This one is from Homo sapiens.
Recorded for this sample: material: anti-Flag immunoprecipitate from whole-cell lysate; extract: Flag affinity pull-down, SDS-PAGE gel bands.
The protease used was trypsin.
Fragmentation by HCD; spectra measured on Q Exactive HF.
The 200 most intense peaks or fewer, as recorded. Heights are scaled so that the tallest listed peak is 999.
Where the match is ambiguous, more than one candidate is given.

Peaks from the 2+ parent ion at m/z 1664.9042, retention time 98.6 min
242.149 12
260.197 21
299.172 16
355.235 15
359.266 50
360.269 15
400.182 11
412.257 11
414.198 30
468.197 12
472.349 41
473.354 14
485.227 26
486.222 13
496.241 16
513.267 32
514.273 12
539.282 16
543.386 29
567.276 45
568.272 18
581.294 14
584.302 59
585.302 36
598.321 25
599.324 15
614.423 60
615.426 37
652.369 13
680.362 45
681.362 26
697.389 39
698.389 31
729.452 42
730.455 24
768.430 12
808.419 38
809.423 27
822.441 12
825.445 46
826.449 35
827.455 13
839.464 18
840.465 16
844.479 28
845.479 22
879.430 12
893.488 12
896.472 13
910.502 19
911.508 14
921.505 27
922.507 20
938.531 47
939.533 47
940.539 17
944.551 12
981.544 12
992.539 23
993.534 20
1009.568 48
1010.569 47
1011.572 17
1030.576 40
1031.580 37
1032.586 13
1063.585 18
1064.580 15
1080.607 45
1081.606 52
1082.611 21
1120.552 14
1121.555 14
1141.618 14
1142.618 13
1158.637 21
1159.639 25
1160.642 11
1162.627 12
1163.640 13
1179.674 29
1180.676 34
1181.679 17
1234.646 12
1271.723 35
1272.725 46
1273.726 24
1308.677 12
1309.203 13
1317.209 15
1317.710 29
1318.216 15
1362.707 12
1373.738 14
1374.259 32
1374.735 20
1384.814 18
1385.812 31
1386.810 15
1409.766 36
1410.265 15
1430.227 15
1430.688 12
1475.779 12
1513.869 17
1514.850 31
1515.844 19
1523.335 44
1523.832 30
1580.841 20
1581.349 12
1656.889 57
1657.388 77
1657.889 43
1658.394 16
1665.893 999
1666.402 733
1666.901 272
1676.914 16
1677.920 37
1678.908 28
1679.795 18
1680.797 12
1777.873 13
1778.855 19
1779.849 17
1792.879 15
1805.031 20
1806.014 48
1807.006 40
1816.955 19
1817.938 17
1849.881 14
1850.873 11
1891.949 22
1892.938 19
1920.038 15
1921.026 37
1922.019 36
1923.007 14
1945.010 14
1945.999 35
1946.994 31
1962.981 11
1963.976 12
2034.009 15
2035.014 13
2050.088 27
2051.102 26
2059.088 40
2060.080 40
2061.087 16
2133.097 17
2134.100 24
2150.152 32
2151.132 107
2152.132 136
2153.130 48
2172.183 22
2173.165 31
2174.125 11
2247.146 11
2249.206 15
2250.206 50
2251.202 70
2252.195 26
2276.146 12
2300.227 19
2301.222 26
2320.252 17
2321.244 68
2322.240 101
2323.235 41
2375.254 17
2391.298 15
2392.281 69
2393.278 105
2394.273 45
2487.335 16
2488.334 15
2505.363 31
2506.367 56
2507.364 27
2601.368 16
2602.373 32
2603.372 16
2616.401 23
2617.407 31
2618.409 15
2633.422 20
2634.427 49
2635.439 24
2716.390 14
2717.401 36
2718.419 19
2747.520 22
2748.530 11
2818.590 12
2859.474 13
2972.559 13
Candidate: VADNLAIQLAAVTEDKYEILQSVDDAAIVIK [almost certain, 99%]
Modified residues: none
Calculated monoisotopic mass: 3327.7814 Da
Cleavages seen: 22 of 30
Protein's organism: Homo sapiens
Stretches of unproven order: V1-N4, T13-E14, D15-K16, Y17-E18, S22-V23, I30-K31
Identified fragments: 242.149 int. AAV; 260.197 y2; 299.172 int. NLA; 355.235 int. IQL; 359.266 y3; 360.269 y3+i; 400.182 b4; 412.257 int. NLAI; 414.198 int. ADNL; 472.349 y4; 473.354 y4+i; 496.241 b5-NH3; 513.267 b5; 514.273 b5+i; 543.386 y5; 567.276 b6-NH3; 584.302 b6; 585.302 b6+i; 614.423 y6; 615.426 y6+i; 680.362 b7-NH3; 681.362 b7-NH3+i; 697.389 b7; 698.389 b7+i; 729.452 y7; 730.455 y7+i; 808.419 b8-NH3; 809.423 b8-NH3+i; 825.445 b8; 826.449 b8+i; 827.455 b8+2i; 844.479 y8; 845.479 y8+i; 921.505 b9-NH3; 922.507 b9-NH3+i; 938.531 b9; 939.533 b9+i; 940.539 b9+2i; 992.539 b10-NH3; 993.534 b10-NH3+i; 1009.568 b10; 1010.569 b10+i; 1011.572 b10+2i; 1030.576 y10; 1031.580 y10+i; 1032.586 y10+2i; 1063.585 b11-NH3; 1064.580 b11-NH3+i; 1080.607 b11; 1081.606 b11+i; 1082.611 b11+2i; 1141.618 y11-NH3; 1142.618 y11-NH3+i; 1158.637 y11; 1159.639 y11+i; 1160.642 y11+2i; 1179.674 b12; 1180.676 b12+i; 1181.679 b12+2i; 1234.646 b23-NH3²⁺; 1271.723 y12; 1272.725 y12+i; 1273.726 y12+2i; 1384.814 y13; 1409.766 b14; 1676.914 y15; 1920.038 y17; 1945.010 b18; 2133.097 y19-NH3; 2134.100 y19-NH3+i; 2249.206 y20; 2320.252 y21; 2487.335 y23-NH3; 2488.334 y23-NH3+i